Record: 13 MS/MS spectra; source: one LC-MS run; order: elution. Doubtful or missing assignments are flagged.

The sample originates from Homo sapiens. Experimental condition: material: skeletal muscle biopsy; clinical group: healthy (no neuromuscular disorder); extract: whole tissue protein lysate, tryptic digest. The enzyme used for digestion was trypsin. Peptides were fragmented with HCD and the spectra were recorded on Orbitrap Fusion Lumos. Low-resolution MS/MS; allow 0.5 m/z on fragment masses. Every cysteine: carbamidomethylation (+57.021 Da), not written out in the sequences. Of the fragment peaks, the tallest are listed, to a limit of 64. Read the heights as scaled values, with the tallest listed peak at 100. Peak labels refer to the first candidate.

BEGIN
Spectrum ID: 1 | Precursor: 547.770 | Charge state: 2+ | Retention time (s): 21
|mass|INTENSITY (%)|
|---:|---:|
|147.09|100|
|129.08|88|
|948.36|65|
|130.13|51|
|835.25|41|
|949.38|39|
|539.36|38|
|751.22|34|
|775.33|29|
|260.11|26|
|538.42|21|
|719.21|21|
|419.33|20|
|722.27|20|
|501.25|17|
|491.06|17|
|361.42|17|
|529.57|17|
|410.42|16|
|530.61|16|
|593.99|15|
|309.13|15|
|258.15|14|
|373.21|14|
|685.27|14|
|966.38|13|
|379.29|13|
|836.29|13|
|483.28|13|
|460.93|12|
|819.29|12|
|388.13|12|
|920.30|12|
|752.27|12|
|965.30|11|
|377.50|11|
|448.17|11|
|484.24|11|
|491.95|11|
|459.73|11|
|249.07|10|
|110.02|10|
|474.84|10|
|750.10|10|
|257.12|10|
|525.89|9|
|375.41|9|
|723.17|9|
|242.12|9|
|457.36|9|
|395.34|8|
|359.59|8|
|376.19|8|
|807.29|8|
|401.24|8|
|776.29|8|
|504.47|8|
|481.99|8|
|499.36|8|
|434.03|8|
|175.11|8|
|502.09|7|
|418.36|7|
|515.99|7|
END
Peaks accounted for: nothing assigned
Plausible peptides: no peptide assigned

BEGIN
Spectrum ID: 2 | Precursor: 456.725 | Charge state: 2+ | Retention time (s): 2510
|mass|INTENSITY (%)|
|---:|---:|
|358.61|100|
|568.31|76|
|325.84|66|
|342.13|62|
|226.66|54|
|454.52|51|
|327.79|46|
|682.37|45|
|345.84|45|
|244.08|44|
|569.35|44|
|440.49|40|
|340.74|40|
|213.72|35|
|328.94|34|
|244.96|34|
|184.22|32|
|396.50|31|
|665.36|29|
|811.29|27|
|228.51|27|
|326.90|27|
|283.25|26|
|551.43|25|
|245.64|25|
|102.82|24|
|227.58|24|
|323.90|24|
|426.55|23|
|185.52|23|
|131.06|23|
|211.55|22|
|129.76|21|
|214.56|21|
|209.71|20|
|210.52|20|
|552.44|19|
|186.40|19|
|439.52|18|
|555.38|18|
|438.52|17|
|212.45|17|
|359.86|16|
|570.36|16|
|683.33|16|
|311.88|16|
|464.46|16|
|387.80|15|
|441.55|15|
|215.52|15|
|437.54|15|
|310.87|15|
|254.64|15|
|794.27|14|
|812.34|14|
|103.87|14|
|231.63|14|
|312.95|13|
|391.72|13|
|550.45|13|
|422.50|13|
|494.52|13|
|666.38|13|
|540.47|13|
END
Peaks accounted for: nothing assigned
Plausible peptides: none found

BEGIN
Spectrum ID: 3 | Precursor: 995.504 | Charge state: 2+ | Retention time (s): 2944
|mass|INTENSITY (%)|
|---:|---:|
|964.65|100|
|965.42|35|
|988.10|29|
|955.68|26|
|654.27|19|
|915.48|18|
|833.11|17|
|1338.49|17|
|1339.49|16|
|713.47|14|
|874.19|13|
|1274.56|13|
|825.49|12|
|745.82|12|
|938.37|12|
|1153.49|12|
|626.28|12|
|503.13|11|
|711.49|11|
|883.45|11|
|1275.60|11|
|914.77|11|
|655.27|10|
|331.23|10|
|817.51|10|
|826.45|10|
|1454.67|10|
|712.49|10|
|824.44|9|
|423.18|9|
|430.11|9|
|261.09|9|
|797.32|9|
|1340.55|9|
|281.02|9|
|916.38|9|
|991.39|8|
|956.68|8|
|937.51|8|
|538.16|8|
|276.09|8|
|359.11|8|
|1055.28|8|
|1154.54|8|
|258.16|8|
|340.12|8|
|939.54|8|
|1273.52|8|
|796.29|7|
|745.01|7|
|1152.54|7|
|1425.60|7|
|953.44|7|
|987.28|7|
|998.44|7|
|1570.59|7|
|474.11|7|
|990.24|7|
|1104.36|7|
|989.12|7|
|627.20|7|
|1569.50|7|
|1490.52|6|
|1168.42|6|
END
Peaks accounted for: nothing assigned
Plausible peptides: no peptide assigned

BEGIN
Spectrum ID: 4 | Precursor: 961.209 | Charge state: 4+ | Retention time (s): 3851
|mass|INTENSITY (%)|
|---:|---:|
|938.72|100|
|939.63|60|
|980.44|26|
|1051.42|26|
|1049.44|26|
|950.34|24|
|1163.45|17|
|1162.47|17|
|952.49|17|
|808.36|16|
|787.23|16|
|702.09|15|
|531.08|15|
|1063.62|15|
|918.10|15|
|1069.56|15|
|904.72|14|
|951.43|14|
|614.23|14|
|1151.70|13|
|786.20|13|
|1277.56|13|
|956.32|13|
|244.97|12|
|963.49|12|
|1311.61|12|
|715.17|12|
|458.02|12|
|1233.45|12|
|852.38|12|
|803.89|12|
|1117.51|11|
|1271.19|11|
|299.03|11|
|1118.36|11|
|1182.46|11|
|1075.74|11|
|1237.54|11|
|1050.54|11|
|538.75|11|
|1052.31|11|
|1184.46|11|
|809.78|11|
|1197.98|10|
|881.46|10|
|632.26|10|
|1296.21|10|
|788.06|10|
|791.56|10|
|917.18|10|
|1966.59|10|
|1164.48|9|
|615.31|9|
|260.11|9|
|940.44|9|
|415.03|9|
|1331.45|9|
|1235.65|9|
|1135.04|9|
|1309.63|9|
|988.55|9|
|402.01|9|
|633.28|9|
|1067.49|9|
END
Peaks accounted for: nothing assigned
Plausible peptides: unidentified

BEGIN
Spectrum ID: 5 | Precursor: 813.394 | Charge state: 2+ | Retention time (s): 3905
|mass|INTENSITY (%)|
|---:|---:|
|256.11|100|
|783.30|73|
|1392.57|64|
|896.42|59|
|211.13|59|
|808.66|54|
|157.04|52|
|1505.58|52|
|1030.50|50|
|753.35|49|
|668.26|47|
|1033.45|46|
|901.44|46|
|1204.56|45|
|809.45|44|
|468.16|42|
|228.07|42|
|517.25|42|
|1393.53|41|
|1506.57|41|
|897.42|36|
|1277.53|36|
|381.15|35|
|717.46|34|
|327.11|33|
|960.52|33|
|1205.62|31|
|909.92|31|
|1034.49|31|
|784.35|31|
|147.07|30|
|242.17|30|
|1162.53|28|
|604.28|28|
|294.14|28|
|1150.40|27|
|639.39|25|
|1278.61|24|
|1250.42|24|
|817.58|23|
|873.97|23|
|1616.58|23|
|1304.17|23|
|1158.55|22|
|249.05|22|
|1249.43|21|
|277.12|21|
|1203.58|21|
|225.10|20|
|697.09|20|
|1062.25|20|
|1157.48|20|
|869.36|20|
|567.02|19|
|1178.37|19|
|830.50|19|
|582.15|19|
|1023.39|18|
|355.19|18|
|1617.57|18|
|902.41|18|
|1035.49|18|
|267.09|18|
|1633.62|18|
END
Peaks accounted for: nothing assigned
Plausible peptides: unassigned

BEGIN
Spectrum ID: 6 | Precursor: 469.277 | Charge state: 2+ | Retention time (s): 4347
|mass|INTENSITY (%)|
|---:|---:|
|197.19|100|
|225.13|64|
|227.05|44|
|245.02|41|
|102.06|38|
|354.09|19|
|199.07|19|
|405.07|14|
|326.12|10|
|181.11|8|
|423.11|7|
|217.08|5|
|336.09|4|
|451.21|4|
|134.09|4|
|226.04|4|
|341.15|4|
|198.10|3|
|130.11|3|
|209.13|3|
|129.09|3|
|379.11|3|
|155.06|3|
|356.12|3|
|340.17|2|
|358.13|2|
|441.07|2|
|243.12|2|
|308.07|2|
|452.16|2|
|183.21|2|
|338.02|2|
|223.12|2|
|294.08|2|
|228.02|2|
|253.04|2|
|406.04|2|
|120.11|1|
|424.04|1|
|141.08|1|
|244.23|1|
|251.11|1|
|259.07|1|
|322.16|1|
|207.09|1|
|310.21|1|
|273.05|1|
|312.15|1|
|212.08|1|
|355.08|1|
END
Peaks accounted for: nothing assigned
Plausible peptides: none found

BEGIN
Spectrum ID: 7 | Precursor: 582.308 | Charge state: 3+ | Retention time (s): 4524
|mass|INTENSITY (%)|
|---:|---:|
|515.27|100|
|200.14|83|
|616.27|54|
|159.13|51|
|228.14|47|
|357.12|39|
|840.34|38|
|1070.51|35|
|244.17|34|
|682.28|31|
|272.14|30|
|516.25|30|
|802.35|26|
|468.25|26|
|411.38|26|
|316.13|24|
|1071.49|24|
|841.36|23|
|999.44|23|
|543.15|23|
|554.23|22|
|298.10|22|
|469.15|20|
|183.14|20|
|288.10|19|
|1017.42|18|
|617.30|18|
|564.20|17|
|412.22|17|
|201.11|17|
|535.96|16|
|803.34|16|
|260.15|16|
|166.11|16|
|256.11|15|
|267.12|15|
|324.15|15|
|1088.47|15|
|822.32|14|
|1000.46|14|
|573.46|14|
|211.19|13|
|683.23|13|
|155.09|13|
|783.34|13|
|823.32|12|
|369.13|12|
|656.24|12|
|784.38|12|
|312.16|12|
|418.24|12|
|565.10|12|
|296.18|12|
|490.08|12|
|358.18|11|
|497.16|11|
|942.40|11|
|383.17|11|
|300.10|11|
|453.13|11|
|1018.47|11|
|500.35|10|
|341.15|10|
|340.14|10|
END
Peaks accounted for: nothing assigned
Plausible peptides: not identified

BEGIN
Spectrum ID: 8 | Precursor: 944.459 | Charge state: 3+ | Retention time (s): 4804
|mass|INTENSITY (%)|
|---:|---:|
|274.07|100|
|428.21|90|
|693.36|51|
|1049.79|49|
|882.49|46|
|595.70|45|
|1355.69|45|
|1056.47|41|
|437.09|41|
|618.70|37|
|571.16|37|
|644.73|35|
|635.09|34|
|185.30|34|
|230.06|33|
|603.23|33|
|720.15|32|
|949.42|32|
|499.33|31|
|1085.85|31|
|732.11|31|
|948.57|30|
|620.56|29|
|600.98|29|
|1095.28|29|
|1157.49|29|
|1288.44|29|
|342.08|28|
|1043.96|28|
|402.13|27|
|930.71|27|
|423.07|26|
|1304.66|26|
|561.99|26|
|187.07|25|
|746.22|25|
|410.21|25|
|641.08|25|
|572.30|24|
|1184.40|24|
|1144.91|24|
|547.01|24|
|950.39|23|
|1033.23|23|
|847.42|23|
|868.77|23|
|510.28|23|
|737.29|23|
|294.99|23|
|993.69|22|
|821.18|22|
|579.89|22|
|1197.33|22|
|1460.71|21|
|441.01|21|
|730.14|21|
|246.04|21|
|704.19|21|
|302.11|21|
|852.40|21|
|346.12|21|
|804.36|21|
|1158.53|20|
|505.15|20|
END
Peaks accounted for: nothing assigned
Plausible peptides: none found

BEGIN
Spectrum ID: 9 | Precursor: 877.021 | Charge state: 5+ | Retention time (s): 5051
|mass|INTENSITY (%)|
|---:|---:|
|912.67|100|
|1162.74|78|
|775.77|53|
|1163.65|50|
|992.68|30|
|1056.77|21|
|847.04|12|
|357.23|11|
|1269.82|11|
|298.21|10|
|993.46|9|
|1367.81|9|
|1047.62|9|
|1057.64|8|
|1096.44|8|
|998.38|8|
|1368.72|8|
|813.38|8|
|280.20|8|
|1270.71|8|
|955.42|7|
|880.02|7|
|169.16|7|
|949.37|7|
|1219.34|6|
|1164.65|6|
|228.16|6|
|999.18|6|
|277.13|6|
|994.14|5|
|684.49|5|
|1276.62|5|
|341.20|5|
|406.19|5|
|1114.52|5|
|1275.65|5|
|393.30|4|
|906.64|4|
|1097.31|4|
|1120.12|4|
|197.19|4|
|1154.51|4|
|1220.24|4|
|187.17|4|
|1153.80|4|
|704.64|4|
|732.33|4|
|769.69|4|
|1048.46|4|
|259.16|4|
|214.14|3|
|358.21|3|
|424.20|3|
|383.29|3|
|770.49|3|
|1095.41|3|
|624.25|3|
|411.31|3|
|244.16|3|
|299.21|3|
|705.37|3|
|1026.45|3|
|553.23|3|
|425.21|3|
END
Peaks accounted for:
m/z 228.16: b2+
m/z 357.23: b3+
m/z 358.21: b3+ M+1
m/z 732.33: b6+
m/z 775.77: y19+++
m/z 847.04: y21+++
m/z 992.68: y16++
m/z 1047.62: y26+++ or y17-H2O++
m/z 1056.77: y17++
m/z 1095.41: b9+
m/z 1096.44: y27+++
m/z 1162.74: y19++
m/z 1219.34: y20++
m/z 1269.82: y21++
m/z 1367.81: y23++
Plausible peptides:
1) LNEIDFYEAFM(ox)EEPVTIPDKPNSEEEIVNFVEEHRR	0.90

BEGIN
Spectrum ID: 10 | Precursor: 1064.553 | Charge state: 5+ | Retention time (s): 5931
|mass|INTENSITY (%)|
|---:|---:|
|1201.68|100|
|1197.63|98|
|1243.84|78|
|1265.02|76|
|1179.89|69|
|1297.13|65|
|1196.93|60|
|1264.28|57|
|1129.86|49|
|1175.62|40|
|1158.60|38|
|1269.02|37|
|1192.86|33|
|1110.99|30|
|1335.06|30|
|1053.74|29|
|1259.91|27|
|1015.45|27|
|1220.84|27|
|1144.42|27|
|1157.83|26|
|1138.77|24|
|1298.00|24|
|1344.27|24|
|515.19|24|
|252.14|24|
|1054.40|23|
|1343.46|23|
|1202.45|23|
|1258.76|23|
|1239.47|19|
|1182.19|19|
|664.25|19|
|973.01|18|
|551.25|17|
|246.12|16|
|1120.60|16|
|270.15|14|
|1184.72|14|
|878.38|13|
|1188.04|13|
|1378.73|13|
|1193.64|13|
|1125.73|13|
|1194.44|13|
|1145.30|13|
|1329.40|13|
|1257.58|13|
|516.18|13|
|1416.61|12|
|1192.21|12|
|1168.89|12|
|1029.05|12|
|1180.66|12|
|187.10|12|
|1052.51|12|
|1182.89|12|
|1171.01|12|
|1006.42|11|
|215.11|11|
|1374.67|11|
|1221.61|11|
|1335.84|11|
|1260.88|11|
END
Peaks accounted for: nothing assigned
Plausible peptides: none found

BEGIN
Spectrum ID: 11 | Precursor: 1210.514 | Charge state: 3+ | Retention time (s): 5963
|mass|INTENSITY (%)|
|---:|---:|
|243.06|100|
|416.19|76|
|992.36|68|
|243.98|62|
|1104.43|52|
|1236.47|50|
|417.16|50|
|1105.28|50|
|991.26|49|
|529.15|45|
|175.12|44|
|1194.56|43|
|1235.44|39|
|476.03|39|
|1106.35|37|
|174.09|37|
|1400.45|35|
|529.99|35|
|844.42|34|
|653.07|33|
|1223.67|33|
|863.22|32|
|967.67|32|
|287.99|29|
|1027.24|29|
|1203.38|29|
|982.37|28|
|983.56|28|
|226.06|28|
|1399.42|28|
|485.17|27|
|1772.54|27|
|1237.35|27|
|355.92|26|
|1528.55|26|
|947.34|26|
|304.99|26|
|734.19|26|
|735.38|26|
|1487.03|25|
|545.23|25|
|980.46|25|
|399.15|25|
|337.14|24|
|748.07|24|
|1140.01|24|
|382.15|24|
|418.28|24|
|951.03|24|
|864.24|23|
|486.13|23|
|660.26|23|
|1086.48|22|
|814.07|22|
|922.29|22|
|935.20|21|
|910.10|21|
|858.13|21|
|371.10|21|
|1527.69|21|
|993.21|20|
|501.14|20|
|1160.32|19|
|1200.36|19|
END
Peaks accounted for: nothing assigned
Plausible peptides: unknown

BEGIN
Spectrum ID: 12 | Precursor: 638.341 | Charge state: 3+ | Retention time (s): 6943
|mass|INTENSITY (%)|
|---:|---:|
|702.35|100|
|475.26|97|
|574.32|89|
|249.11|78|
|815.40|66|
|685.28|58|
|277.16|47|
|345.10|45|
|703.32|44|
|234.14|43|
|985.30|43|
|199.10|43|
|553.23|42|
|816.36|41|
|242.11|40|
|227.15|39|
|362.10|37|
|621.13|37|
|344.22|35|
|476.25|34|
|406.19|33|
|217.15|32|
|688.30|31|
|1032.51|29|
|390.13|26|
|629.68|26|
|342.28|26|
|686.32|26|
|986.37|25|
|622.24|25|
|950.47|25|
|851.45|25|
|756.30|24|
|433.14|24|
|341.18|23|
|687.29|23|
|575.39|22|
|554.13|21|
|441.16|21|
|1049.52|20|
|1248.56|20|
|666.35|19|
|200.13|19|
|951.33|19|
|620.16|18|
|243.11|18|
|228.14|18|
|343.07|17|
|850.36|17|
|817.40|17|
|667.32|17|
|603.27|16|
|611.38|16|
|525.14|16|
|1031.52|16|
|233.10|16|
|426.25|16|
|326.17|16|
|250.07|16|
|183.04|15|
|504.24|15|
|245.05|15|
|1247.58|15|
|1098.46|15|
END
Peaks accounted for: nothing assigned
Plausible peptides: not identified

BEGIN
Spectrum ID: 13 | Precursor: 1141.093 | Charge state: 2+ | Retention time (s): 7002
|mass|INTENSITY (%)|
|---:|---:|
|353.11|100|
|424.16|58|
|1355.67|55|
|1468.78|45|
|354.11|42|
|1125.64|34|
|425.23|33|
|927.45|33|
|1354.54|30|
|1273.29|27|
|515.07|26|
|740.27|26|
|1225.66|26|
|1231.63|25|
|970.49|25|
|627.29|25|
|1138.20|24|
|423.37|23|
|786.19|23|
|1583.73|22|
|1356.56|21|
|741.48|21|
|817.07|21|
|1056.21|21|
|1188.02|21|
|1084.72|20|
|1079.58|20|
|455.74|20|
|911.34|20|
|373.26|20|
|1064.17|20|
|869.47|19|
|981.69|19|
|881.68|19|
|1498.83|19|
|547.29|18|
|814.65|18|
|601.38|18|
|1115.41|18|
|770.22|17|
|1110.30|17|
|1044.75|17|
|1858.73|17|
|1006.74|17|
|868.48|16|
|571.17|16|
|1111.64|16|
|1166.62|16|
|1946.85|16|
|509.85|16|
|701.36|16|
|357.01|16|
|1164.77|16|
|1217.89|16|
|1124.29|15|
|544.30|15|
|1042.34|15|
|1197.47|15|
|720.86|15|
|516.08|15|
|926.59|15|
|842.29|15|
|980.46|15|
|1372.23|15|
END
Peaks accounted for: nothing assigned
Plausible peptides: unknown